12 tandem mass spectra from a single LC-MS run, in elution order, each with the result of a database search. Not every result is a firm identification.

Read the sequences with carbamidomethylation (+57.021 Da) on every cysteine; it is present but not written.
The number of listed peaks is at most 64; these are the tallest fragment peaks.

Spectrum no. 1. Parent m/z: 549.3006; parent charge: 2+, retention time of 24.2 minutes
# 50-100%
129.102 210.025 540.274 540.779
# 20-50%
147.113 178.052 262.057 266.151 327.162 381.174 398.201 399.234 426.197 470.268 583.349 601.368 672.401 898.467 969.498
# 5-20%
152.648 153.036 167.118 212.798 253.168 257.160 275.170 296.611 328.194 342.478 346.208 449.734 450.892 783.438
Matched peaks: y1 +K (147.11) | y2 +Q (275.17) | y3 +A (346.21) | y6 +LAA (601.37) | y7 +A (672.40) | y8 +E[Dehydrated] (783.44) | y9 +D (898.47) | y9++ (449.73) | y10 +A (969.50) | b4 (426.20) | y1-H2O (129.10) | y2-H2O (257.16) | y4-H2O (399.23) | y7-NH3++ (328.19) | a4 (398.20) | precursor-NH3++ (540.78)
Top hit: KADE[Dehydrated]ALAAAQK
Assignment confidence: 0.75
Not ruled out: KAD[Dehydrated]EALAAAQK (0.15)
These differ only in where the modification sits.

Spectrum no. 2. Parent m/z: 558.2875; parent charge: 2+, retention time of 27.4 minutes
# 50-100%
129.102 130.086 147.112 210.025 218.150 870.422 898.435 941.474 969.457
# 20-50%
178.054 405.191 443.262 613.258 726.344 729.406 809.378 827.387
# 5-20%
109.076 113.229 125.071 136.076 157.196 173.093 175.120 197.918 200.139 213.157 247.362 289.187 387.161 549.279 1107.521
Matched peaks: y1 +K (147.11) | y2 +A (218.15) | y3 +A (289.19) | y7 (729.41) | y8++ +R (443.26) | b3 +[Formyl]-SDR (387.16) | b5 +PE (613.26) | b6 +L (726.34) | b7 +T (827.39) | b8 +A (898.44) | b9 +A (969.46) | y1-H2O (129.10) | y1-NH3 (130.09) | y2-H2O (200.14) | b7-H2O (809.38) | b7-H2O++ (405.19) | precursor-H2O++ (549.28) | int TA (173.09)
Top hit: [Formyl]-SDRPELTAAK
Assignment confidence: 0.80
Not ruled out: S[Formyl]DRPELTAAK (0.05)
These differ only in where the modification sits.

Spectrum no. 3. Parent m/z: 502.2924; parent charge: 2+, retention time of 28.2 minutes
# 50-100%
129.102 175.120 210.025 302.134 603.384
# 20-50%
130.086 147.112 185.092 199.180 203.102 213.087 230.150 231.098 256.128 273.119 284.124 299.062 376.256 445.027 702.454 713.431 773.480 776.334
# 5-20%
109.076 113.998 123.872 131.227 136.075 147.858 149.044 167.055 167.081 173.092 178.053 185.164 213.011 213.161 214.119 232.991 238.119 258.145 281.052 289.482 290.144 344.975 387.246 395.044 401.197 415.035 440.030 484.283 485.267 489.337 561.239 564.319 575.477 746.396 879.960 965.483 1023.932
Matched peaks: y1 +K (147.11) | y3 +TK (376.26) | y4 +I (489.34) | y5 +N (603.38) | y6 +V (702.45) | y7 +A (773.48) | y7++ (387.25) | b2 +[Formyl]-TT (231.10) | b3 +A (302.13) | b4 +V (401.20) | y1-H2O (129.10) | y1-NH3 (130.09) | b2-H2O (213.09) | b3-H2O (284.12) | a2 (203.10)
Top hit: [Formyl]-TTAVNITKK
Assignment confidence: 0.90

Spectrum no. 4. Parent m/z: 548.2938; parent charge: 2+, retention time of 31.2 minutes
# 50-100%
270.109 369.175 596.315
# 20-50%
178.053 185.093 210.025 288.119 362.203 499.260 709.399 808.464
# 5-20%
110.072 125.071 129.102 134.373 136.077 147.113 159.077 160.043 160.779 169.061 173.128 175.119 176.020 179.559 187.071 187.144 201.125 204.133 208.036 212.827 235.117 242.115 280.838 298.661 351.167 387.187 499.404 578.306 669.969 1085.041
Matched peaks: y1 +K (147.11) | y2 +G (204.13) | y4 +GT (362.20) | y5 +H (499.26) | y6 +P (596.32) | y6++ (298.66) | y7 +L (709.40) | y8 +V (808.46) | b2 +[Formyl]-SA (187.07) | b3 +T (288.12) | b4 +V (387.19) | y1-H2O (129.10) | y6-H2O (578.31) | b2-H2O (169.06) | b3-H2O (270.11) | b4-H2O (369.18) | a2 (159.08) | int TV-CO (173.13) | int TV (201.13) | int PH (235.12) | immonium H (110.07)
Top hit: [Formyl]-SATVLPHGTGK
Assignment confidence: 0.90

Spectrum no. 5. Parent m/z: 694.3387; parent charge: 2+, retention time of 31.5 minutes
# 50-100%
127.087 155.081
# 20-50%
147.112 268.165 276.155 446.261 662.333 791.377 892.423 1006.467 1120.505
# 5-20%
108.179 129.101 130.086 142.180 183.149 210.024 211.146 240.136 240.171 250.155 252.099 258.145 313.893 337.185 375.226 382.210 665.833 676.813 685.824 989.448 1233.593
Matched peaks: nothing assigned
Top hit: unknown

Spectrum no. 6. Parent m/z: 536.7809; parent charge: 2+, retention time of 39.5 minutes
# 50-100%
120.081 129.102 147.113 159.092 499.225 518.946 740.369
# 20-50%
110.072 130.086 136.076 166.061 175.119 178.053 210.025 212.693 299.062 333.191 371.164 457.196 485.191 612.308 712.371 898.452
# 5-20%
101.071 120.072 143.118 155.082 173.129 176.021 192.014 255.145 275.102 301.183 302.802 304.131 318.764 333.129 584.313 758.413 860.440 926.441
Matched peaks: y1 +K (147.11) | y2 +W (333.19) | b3 +[Formyl]-RAD (371.16) | b4 +Q (499.23) | b5 +I (612.31) | b6 +Q (740.37) | b7 +W (926.44) | y1-H2O (129.10) | y1-NH3 (130.09) | a5 (584.31) | a6 (712.37) | a7 (898.45) | immonium Q (101.07) | immonium W (159.09)
Top hit: [Formyl]-RADQIQWK
Assignment confidence: 0.70

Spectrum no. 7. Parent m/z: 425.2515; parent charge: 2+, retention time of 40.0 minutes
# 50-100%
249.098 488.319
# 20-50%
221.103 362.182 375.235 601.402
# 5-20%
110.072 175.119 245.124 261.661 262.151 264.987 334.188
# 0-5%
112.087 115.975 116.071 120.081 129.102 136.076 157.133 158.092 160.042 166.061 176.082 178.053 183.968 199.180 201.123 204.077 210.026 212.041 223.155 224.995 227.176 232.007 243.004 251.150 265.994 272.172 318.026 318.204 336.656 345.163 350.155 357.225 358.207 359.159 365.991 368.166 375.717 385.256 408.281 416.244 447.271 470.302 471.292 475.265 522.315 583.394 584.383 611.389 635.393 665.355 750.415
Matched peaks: y1 +R (175.12) | y2 +S (262.15) | y3 +L (375.24) | y4 +L (488.32) | y5 +I (601.40) | b2 +[Glu->pyro-Glu]-EH (249.10) | b3 +I (362.18) | b4 +L (475.27) | y1-NH3 (158.09) | y2-NH3 (245.12) | y3-H2O (357.23) | y3-NH3 (358.21) | y4-NH3 (471.29) | y5-H2O (583.39) | a2 (221.10) | a3 (334.19) | a4 (447.27) | precursor-H2O++ (416.24) | int IL-CO (199.18) | int LS (201.12) | int HI-CO (223.16) | int IL (227.18) | int HI (251.15) | immonium H (110.07) | immonium R-NH3 (112.09)
Top hit: [Glu->pyro-Glu]-EHILLSR
Assignment confidence: 0.75

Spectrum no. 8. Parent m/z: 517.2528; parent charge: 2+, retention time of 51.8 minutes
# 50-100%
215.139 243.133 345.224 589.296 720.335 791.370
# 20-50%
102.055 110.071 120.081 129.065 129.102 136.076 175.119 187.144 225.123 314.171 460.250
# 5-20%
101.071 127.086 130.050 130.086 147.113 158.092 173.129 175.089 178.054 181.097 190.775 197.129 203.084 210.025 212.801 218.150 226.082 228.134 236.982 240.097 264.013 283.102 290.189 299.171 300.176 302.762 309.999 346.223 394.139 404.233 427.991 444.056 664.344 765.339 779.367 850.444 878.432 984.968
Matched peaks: y1 +R (175.12) | y3 +GL (345.22) | y4 +D (460.25) | y5 +E (589.30) | y6 +M (720.34) | y7 +A (791.37) | b1 +[Formyl]-T (130.05) | b2 +I (243.13) | b3 +A (314.17) | y1-NH3 (158.09) | b2-H2O (225.12) | a1 (102.06) | a2 (215.14) | int AM-CO (175.09) | int AM (203.08)
Top hit: [Formyl]-TIAMEDGLR
Assignment confidence: 0.85

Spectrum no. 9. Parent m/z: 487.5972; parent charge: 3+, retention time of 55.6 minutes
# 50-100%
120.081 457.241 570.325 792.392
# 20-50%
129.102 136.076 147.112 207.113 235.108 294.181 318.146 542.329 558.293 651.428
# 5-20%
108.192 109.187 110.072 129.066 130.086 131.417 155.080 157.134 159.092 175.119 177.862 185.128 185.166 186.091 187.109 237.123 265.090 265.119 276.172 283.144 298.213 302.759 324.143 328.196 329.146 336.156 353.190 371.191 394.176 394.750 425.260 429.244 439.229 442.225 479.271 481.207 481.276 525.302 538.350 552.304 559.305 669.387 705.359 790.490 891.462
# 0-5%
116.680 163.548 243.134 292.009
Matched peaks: y1 +K (147.11) | y2 +F (294.18) | y4 +TY (558.29) | y5 +F (705.36) | y6 +S (792.39) | y7 +V (891.46) | b5 (457.24) | b6 +I (570.33) | b7 +V (669.39) | y1-H2O (129.10) | y1-NH3 (130.09) | y2-H2O (276.17) | b5-H2O (439.23) | a5 (429.24) | a6 (542.33) | int GA (129.07) | int VS (187.11) | int SF-CO (207.11) | int SF (235.11) | int TY-CO (237.12) | int TY (265.12) | int SFT-H2O (318.15) | int GGAE[Methyl] (329.15) | int SFT (336.16) | immonium F (120.08) | immonium Y (136.08)
Top hit: KGGAE[Methyl]IVSFTYFK
Assignment confidence: 0.55
Not ruled out: K[Methyl]GGAEIVSFTYFK (0.20)
These differ only in where the modification sits.

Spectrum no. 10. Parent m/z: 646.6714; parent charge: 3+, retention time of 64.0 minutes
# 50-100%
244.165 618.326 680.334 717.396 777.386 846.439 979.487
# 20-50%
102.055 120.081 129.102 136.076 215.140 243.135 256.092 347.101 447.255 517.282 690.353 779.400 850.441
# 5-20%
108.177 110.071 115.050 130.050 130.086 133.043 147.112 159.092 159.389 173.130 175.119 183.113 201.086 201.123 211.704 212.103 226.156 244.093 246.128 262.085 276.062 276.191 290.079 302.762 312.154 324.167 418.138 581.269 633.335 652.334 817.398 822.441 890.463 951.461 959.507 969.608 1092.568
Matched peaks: nothing assigned
Top hit: no confident match

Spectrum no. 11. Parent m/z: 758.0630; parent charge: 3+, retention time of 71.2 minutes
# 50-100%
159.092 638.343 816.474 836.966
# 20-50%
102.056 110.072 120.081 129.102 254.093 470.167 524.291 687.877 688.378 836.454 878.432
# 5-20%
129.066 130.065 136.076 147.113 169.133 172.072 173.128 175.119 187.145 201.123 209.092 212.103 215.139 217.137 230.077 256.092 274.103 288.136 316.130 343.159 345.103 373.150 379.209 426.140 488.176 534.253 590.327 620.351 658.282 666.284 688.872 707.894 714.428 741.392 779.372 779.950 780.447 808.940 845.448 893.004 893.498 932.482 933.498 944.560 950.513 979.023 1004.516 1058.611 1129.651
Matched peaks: y1 +R (175.12) | y3 +FG (379.21) | y5 +QL (620.35) | y7 +PV (816.47) | y8 +K (944.56) | y9 +N (1058.61) | y10 +A (1129.65) | y13++ +GDL (707.89) | y16++ +GVT (836.45) | y17++ +L (893.00) | y18++ +D (950.51) | y19++ +G (979.02) | b2 +[Formyl]-TW (316.13) | b3 +G (373.15) | b4 +D (488.18) | b6 +LG (658.28) | b4-H2O (470.17) | a1 (102.06) | a2 (288.14) | int TGD-H2O (256.09) | int TGD (274.10) | int GDLG (343.16) | immonium F (120.08) | immonium W (159.09) | y17++ 13C (893.50)
Top hit: [Formyl]-TWGDLGVTGDLANKPVQLFGR
Assignment confidence: 0.70
Not ruled out: T[Formyl]WGDLGVTGDLANKPVQLFGR (0.15)
These differ only in where the modification sits.

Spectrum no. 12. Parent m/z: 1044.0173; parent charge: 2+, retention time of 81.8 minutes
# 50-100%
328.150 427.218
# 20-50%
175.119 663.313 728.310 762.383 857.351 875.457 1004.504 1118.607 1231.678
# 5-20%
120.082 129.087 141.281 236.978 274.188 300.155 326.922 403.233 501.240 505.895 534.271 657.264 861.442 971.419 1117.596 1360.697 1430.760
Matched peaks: y1 +R (175.12) | y2 +V (274.19) | y3 +E (403.23) | y4 +M (534.27) | y5 +E (663.31) | y6 +V (762.38) | y7 +L (875.46) | y8 +E (1004.50) | y9 +L (1117.60) | y12 +AEL (1430.76) | b3 +[Formyl]-ADL (328.15) | b4 +V (427.22) | b6 +DD (657.26) | b7 +A (728.31) | b8 +E (857.35) | a3 (300.16)
Top hit: [Formyl]-ADLVDDAELLELVEMEVR
Assignment confidence: 0.90

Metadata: Enzyme used for proteolysis: trypsin.